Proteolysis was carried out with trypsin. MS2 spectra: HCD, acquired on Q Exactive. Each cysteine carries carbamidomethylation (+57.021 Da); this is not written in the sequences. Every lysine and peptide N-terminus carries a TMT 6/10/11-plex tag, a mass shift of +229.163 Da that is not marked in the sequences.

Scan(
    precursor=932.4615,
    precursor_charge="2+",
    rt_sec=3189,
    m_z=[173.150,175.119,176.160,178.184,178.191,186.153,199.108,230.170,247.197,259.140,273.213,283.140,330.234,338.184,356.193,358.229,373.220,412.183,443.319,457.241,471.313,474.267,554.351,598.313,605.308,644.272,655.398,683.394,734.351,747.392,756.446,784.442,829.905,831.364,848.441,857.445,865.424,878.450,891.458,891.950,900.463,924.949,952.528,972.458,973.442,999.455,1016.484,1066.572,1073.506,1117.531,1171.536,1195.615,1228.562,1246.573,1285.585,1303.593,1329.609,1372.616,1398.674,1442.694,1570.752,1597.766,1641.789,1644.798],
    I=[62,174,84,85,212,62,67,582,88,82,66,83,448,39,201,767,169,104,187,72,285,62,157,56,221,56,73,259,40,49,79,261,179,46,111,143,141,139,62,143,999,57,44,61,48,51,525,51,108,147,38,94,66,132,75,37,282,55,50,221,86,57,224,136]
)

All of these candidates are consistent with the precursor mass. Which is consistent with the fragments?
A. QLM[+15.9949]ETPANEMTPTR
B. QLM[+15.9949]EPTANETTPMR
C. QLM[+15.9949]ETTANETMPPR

QLM[+15.9949]ETPANEMTPTR (A). Matched b and y ions per candidate: 12 for A, 8 for B and 8 for C.

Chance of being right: 99%
Ion assignments:
- y(1)+, 175.119
- tag ion, 230.170
- y(2)-NH3+, 259.140
- internal-PAN, 283.140
- a(1)+, 330.234
- y(3)-NH3+, 356.193
- b(1)+, 358.229
- y(3)+, 373.220
- internal-PANE, 412.183
- a(2)+, 443.319
- y(4)-NH3+, 457.241
- b(2)+, 471.313
- y(4)+, 474.267
- b(3)-CH4SO+, 554.351
- y(5)+, 605.308
- internal-PANEMT, 644.272
- b(4)-CH4SO+, 683.394
- y(6)+, 734.351
- b(4)+, 747.392
- b(5)-CH4SO+, 784.442
- y(7)-NH3+, 831.364
- b(5)+, 848.441
- precursor-CH4SO++, 900.463
- b(7)-CH4SO+, 952.528
- y(9)-NH3+, 999.455
- y(9)+, 1016.484
- b(8)-CH4SO+, 1066.572
- y(10)+, 1117.531
- b(9)-CH4SO+, 1195.615
- y(11)-H2O+, 1228.562
- y(11)+, 1246.573
- y(12)-CH4SO+, 1329.609
- y(13)-CH4SO+, 1442.694
- b(12)-H2O+, 1570.752